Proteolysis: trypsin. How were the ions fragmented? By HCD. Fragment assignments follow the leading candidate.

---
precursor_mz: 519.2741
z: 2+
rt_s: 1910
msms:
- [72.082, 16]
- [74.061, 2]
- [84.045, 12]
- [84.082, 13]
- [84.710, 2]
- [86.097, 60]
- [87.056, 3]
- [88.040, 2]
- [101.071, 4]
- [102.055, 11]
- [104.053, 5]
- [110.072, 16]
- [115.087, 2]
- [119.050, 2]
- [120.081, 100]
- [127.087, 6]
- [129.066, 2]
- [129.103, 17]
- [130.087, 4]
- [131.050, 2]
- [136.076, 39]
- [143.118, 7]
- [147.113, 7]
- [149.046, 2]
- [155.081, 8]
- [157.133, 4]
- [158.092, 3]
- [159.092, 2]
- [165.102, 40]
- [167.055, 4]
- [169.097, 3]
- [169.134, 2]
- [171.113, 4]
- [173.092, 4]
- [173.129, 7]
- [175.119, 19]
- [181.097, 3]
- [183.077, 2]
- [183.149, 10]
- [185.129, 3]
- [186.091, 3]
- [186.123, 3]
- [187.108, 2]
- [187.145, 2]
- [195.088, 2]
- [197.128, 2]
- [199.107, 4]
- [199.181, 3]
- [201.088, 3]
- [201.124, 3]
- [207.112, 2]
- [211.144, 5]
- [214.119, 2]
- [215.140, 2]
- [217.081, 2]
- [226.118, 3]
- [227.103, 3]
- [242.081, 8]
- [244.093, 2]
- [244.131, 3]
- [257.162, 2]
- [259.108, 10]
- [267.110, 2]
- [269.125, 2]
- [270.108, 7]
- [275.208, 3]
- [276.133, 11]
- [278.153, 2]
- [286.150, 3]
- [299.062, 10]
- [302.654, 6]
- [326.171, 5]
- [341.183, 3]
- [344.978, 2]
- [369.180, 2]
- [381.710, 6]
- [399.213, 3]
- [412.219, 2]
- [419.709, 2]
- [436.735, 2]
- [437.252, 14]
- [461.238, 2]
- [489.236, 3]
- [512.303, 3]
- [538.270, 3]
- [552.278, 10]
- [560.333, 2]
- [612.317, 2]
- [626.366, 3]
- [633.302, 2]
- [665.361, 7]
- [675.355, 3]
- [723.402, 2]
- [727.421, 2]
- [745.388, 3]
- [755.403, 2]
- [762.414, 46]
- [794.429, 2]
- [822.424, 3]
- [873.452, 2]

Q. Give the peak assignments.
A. V immonium = 72.082 | Q-17 immonium = 84.045 | L/I immonium = 86.097 | D immonium = 88.040 | Q immonium = 101.071 | F immonium = 120.081 | Y immonium = 136.076 | y1-17 = 158.092 | y1 = 175.119 | internal PL-28 = 183.149 | internal PL = 211.144 | internal QP = 226.118 | y2-17 = 257.162 | b2-17 = 259.108 | b2 = 276.133 | internal PLD = 326.171 | y6(2+) = 381.710 | y7-18(2+) = 436.735 | y3 = 437.252 | internal PLDY = 489.236 | y4 = 552.278 | y5 = 665.361 | y6-17 = 745.388 | y6 = 762.414 | y7-17 = 873.452

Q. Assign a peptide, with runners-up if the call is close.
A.
1. FQPLDYVR (confident, 99%)